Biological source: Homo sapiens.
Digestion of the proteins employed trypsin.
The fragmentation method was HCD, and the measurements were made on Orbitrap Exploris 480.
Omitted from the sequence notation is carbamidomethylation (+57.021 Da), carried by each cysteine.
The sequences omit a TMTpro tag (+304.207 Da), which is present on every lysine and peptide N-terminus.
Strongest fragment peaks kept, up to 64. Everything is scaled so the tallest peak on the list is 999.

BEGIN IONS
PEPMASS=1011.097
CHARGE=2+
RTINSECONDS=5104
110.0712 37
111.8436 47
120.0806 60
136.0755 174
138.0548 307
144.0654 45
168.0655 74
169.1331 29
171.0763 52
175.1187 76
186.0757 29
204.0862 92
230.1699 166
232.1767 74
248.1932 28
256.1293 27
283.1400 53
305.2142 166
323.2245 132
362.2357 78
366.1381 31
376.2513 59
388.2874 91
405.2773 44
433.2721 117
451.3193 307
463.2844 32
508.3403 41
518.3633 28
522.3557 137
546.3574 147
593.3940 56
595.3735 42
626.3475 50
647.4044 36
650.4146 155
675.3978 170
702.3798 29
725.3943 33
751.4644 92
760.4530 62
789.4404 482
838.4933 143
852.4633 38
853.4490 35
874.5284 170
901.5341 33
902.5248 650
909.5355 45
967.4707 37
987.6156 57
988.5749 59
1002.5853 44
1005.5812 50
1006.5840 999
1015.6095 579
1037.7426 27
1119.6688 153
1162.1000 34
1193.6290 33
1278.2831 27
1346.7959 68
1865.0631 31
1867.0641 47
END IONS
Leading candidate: GALQ(deam)NIIPASTGAAK (99%)
Chemical formula: C77[13C]14H155N19[15N]4O27 | Intensity explained: 68% | Protein: Glyceraldehyde-3-phosphate dehydrogenase (GAPDH, P04406) | Location: 201-215 | Species: Homo sapiens | Stretches of unproven order: none
Peak annotations:
  451.3193 y1 +K
  522.3557 y2 +A
  593.3940 y3 +A
  650.4146 y4 +G
  751.4644 y5 +T
  838.4933 y6 +S
  909.5355 y7 +A
  1006.5840 y8 +P
  1119.6688 y9 +I
  1346.7959 y11 +NI
  362.2357 b1 +G
  433.2721 b2 +A
  546.3574 b3 +L
  675.3978 b4 +Q(deam)
  789.4404 b5 +N
  902.5248 b6 +I
  1015.6095 b7 +I
  988.5749 y8-H2O
  405.2773 a2
  518.3633 a3
  647.4044 a4
  874.5284 a6
  987.6156 a7
  1002.5853 parent-NH3++
  256.1293 int. PAS
  305.2142 whole tag